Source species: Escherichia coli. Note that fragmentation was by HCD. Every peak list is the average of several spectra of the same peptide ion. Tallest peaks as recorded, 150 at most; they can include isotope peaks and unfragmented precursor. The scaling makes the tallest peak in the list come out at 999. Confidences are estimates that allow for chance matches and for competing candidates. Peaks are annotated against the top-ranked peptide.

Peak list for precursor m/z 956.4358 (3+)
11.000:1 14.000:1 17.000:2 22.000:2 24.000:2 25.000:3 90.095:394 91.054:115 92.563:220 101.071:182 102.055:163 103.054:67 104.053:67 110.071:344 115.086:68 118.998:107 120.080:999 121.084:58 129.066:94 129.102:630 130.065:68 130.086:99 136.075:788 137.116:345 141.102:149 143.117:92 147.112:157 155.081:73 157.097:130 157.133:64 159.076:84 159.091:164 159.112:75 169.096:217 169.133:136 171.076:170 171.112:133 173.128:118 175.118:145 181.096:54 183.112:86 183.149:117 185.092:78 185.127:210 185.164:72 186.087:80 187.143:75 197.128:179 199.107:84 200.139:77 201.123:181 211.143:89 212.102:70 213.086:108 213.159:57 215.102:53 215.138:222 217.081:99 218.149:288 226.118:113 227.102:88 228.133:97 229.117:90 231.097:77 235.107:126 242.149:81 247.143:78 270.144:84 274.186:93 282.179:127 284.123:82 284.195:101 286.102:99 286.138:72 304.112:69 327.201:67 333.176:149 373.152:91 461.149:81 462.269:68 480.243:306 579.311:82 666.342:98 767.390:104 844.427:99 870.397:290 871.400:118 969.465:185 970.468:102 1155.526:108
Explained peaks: 147.112 y1 +K; 218.149 y2 +A; 333.176 y3 +D; 480.243 y4 +F; 579.311 y5 +V; 666.342 y6 +S; 767.390 y7 +T; 870.397 y8 +C; 969.465 y9 +V; 1155.526 y11 +GE; 157.097 b2 +GV; 327.201 b4 +LG; 130.086 y1-NH3; 200.139 y2-H2O; 201.123 y2-NH3; 129.102 a2; 286.102 int. STD-H2O; 286.138 int. GEV; 304.112 int. STD; 461.149 int. TEDD; 102.055 imm(E); 120.080 imm(F); 136.075 imm(Y); 121.084 imm(F) isotope; 871.400 y8 isotope; 970.468 y9 isotope
ID: GVLGYTEDDVVSTDFNGEVCTSVFDAK
Certainty: fairly confident
Modified residues: none
Molecular formula: C124H187N29O47S
Explained intensity: 44%
Bonds covered: 12 of 26
Organism: Escherichia coli
Residues whose order the peaks leave open: G1-V2, L3-G4, Y5-N16, G17-E18